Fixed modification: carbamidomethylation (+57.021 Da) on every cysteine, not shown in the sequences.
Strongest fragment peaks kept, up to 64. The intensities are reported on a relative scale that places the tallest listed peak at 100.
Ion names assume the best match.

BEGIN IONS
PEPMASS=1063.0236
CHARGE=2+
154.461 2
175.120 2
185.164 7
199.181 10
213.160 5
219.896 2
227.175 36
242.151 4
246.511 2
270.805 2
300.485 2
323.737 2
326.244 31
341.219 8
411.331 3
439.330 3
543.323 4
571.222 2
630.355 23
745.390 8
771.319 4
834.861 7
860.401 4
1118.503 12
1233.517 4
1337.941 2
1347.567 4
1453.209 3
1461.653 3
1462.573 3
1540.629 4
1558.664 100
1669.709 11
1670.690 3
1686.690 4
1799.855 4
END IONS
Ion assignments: 175.12 y1; 543.32 y5; 630.36 y6; 745.39 y7; 860.40 y8; 1118.50 y10; 1233.52 y11; 1347.57 y12; 1558.66 y14; 1686.69 y15; 227.18 b2; 326.24 b3; 439.33 b4; 1540.63 y14-H2O; 771.32 y14-NH3++; 1669.71 y15-NH3; 834.86 y15-H2O++; 199.18 a2; 411.33 a4; 185.16 internal-IV-CO; 213.16 internal-IV; 242.15 internal-IQ; 341.22 internal-VIQ
Peptide: IIVIQPNNDEEDDSPATVR
Certainty: secure, 99%
Modified residues: none
Formula: C89H145N25O35
Calculated mass: 2124.0335 Da
Share of listed intensity explained: 90%
Protein match: Uncharacterized protein LOC113508914 isoform X1 (LOC113508914, A0A7E5X3W4)
Location: 482-500
Taxon: Trichoplusia ni

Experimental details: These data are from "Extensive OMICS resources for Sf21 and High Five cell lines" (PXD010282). The study covers Spodoptera frugiperda and Trichoplusia ni. Sample details: strain: High Five; material: cells; extract: tryptic peptides, high pH reversed-phase prefractionated; method: MaxQuant Andromeda peak list, HCD FTMS. The protease here was trypsin. The software merged each recognised isotope cluster into one peak at charge 1.